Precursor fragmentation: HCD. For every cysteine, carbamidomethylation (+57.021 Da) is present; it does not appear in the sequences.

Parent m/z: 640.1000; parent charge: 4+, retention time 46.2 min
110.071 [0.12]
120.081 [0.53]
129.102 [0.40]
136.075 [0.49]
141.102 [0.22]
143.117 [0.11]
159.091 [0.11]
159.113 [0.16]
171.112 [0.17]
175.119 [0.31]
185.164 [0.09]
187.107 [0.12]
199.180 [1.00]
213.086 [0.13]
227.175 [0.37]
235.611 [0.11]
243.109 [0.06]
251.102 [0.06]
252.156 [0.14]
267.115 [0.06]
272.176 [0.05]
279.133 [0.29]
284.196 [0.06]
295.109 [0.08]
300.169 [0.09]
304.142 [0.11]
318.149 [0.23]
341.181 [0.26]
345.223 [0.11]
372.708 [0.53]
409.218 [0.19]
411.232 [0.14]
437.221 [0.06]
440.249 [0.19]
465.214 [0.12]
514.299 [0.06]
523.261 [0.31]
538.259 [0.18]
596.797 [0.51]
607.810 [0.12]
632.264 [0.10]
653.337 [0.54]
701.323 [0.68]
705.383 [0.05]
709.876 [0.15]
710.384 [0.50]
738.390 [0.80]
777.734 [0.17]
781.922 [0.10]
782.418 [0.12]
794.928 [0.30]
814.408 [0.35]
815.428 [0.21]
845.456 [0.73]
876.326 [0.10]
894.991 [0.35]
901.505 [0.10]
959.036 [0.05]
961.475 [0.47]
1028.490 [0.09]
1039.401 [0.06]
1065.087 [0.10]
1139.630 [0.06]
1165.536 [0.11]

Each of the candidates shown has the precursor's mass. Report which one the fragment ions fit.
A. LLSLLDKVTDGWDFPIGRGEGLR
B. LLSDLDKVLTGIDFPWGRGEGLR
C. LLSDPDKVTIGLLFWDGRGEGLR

C, namely LLSDPDKVTIGLLFWDGRGEGLR. Series b and y, matched ions: 7 for A, 9 for B and 18 for C.

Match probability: 0.99
What each peak is: 175.12 is y1 | 345.22 is y3 | 372.71 is y7++ | 523.26 is y9++ | 596.80 is y10++ | 653.34 is y11++ | 709.88 is y12++ | 738.39 is y13++ | 794.93 is y14++ | 845.46 is y15++ | 894.99 is y16++ | 959.04 is y17++ | 1065.09 is y19++ | 710.38 is y19+++ | 777.73 is y21+++ | 815.43 is y22+++ | 227.18 is b2 | 1139.63 is b11 | 1028.49 is y9-NH3 | 199.18 is a2 | 143.12 is internal IG-CO | 171.11 is internal IG | 213.09 is internal DP | 284.20 is internal IGL | 341.18 is internal PDK | 440.25 is internal PDKV | 120.08 is immonium F | 159.09 is immonium W